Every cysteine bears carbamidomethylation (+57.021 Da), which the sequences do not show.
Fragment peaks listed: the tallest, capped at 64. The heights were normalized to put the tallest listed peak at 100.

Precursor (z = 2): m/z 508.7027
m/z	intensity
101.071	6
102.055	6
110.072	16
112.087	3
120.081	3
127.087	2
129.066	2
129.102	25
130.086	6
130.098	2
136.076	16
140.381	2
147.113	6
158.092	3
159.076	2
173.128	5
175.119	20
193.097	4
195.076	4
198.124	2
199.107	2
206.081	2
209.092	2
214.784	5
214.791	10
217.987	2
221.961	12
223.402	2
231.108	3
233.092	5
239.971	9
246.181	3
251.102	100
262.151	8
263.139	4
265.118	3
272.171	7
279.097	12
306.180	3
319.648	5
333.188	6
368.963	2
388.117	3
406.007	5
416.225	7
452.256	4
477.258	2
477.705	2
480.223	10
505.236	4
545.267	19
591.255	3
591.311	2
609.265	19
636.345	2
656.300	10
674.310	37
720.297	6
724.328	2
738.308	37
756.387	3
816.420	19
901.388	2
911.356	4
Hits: {"DYEEM[Oxidation]ASR": "99%"}
Calculated monoisotopic mass: 1015.3917 Da; Mass error: -0.8 ppm; Bonds covered: 6 of 7; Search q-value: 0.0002; From protein: Protein PML (PML, P29590); Species: Homo sapiens; Order not shown by the fragments: D1-Y2
Peak assignments: 102.055 Imm-E, 112.087 Imm-R-NH3, 136.076 Imm-Y, 158.092 y1-NH3, 159.076 internal-AS, 175.119 y1, 251.102 a2, 262.151 y2, 279.097 b2, 333.188 y3, 416.225 y4-CH4SO, 480.223 y4, 545.267 y5-CH4SO, 591.255 y5-H2O, 609.265 y5, 674.310 y6-CH4SO, 720.297 y6-H2O, 738.308 y6

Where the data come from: Organism(s): Homo sapiens. Sample conditions: strain: U2OS; material: cell lysate pull-down (bound fraction); extract: nanotrap immunoprecipitation. The digest was prepared with trypsin. The mass spectrometer used for acquisition was Q Exactive HF. The software merged each recognised isotope cluster into one peak at charge 1.